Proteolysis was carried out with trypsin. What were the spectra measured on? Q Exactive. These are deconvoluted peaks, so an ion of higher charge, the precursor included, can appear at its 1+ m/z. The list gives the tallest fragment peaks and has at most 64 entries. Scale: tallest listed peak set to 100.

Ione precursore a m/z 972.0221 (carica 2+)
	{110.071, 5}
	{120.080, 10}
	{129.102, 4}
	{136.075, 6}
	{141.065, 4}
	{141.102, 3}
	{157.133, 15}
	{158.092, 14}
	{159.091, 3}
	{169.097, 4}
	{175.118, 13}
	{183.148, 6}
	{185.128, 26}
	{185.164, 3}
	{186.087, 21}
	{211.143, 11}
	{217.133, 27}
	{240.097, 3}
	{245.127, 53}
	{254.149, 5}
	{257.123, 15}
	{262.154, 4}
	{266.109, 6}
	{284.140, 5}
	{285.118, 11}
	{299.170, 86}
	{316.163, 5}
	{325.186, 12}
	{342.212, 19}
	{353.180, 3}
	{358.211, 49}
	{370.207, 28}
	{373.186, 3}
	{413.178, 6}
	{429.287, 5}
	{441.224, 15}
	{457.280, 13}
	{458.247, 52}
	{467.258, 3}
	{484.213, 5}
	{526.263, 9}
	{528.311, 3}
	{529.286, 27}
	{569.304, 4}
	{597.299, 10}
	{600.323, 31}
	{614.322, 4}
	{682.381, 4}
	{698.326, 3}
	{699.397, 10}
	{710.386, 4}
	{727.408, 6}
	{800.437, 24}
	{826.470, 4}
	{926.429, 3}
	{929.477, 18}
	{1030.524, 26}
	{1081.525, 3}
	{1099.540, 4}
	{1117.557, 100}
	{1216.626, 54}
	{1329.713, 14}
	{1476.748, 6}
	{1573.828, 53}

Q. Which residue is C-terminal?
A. R, arginine.

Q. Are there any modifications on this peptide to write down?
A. No, none.

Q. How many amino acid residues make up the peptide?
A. 18 residues in total.

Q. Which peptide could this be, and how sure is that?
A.
  LANAPFLVSTETVAAPWR (confidence 99%)

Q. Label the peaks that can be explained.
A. y10 = 1117.557, b3 = 299.170, y11 = 1216.626, y14 = 1573.828, int(PF) = 245.127, y3 = 458.247, int(PFL) = 358.211, y5 = 600.323, b4 = 370.207, int(PF-CO) = 217.133, y4 = 529.286, b2 = 185.128, y9 = 1030.524, y7 = 800.437, int(AN) = 186.087, a4 = 342.212, y8 = 929.477, y3-NH3 = 441.224, int(ANA) = 257.123, a2 = 157.133, y1-NH3 = 158.092, y12 = 1329.713, y1 = 175.118, int(PFLV) = 457.280, b6-NH3 = 597.299, F immonium = 120.080, y6 = 699.397, b7 = 727.408, int(PW) = 284.140, int(APF) = 316.163, b6 = 614.322, b8 = 826.470, int(AP) = 169.097, b7-NH3 = 710.386, y10-H2O = 1099.540, int(AP-CO) = 141.102, b5 = 467.258, b4-NH3 = 353.180, W immonium = 159.091